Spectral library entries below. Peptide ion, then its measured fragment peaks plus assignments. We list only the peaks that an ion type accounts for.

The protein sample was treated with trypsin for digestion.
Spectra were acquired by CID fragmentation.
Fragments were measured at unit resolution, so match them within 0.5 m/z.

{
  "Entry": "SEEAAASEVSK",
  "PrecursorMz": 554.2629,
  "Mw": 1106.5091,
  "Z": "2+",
  "peaks": {"217.3": [8.2, "b2 or y2-NH3"], "234.2": [7.9, "y2"], "333.2": [5.9, "y3"], "417.2": [14.2, "b4"], "446.3": [5.5, "y9²⁺"], "462.4": [13.7, "y4"], "470.3": [4.9, "b5-H2O"], "488.3": [17.8, "b5"], "489.3": [6.3, "b5 iso1"], "545.4": [100.0, "parent-H2O²⁺"], "549.5": [15.7, "y5"], "620.5": [27.4, "y6"], "621.5": [7.7, "y6 iso1"], "646.4": [5.3, "b7"], "691.4": [30.1, "y7"], "762.4": [10.3, "y8"], "763.4": [5.7, "y8 iso1"], "874.5": [10.7, "b9 or y9-NH3"], "891.5": [32.4, "y9"], "892.6": [6.0, "y9 iso1"], "961.5": [7.2, "b10"]}
}
ID confidence: 99%